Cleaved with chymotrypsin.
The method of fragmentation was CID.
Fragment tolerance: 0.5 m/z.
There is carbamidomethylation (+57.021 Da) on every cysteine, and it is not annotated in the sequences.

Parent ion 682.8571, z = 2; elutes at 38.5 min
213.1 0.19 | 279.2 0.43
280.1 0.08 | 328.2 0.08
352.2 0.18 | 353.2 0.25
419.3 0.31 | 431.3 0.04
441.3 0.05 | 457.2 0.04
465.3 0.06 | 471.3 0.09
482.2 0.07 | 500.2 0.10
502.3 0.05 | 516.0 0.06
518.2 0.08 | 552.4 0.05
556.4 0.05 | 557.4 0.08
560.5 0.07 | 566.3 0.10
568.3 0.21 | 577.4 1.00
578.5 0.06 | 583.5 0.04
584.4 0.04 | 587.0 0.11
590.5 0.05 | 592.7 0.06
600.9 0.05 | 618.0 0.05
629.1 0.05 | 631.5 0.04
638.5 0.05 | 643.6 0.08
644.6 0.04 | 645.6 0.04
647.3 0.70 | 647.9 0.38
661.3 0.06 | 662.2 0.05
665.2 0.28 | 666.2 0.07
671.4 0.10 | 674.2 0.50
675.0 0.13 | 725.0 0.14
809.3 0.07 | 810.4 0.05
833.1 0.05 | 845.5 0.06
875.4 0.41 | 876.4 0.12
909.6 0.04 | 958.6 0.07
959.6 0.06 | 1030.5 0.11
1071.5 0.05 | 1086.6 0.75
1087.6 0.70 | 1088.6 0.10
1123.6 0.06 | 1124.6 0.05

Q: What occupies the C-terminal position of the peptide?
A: Tyrosine, i.e. Y.

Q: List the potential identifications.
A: IQKSVSSDLQPY (0.99)

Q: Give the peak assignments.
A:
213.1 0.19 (unknown) | 279.2 0.43 (y2)
280.1 0.08 (unknown) | 328.2 0.08 (unknown)
352.2 0.18 (b3-H2O) | 353.2 0.25 (b3-NH3)
419.3 0.31 (unknown) | 431.3 0.04 (unknown)
441.3 0.05 (unknown) | 457.2 0.04 (b4)
465.3 0.06 (unknown) | 471.3 0.09 (unknown)
482.2 0.07 (unknown) | 500.2 0.10 (unknown)
502.3 0.05 (y4-H2O) | 516.0 0.06 (unknown)
518.2 0.08 (unknown) | 552.4 0.05 (unknown)
556.4 0.05 (b5) | 557.4 0.08 (unknown)
560.5 0.07 (unknown) | 566.3 0.10 (unknown)
568.3 0.21 (unknown) | 577.4 1.00 (unknown)
578.5 0.06 (unknown) | 583.5 0.04 (unknown)
584.4 0.04 (unknown) | 587.0 0.11 (unknown)
590.5 0.05 (unknown) | 592.7 0.06 (unknown)
600.9 0.05 (unknown) | 618.0 0.05 (unknown)
629.1 0.05 (unknown) | 631.5 0.04 (unknown)
638.5 0.05 (unknown) | 643.6 0.08 (b6)
644.6 0.04 (b6 iso1) | 645.6 0.04 (unknown)
647.3 0.70 (unknown) | 647.9 0.38 (unknown)
661.3 0.06 (unknown) | 662.2 0.05 (unknown)
665.2 0.28 (unknown) | 666.2 0.07 (unknown)
671.4 0.10 (unknown) | 674.2 0.50 (parent-H2O(2+))
675.0 0.13 (unknown) | 725.0 0.14 (unknown)
809.3 0.07 (y7) | 810.4 0.05 (unknown)
833.1 0.05 (unknown) | 845.5 0.06 (b8)
875.4 0.41 (unknown) | 876.4 0.12 (unknown)
909.6 0.04 (unknown) | 958.6 0.07 (b9)
959.6 0.06 (unknown) | 1030.5 0.11 (unknown)
1071.5 0.05 (unknown) | 1086.6 0.75 (b10)
1087.6 0.70 (unknown) | 1088.6 0.10 (unknown)
1123.6 0.06 (y10) | 1124.6 0.05 (y10 iso1)

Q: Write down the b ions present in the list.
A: b4, b5, b6, b8, b9 and b10.

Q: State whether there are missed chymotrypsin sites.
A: 1, located after L9.